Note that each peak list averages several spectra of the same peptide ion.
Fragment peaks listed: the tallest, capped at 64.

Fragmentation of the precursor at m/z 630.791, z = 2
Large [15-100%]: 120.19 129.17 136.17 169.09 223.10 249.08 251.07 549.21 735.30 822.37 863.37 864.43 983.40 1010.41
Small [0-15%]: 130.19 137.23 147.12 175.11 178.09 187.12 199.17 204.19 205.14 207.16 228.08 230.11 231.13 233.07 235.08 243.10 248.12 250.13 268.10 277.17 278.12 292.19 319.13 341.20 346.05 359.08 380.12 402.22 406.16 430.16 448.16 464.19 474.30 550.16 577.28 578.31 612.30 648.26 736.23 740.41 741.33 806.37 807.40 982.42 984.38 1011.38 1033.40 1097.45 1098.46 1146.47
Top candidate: YSFGASVTEDGK (prob. 0.99)
Modified residues: none
Molecular formula: C55H81N13O21
Bond coverage: 11 of 11
Order taken from the database: none
What each peak is:
147.12: y1
204.19: y2
319.13: y3
448.16: y4
549.21: y5
648.26: y6
735.30: y7
806.37: y8
863.37: y9
1010.41: y10
1097.45: y11
251.07: b2
187.12: y2-NH3
430.16: y4-H2O
233.07: b2-H2O
380.12: b3-H2O
223.10: a2
120.19: imm. F
550.16: y5 isotope
736.23: y7 isotope
807.40: y8 isotope
864.43: y9 isotope
1011.38: y10 isotope
1098.46: y11 isotope

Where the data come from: Sample species: Zea mays. Fragmentation used: HCD. Fragment tolerance: 0.5 m/z.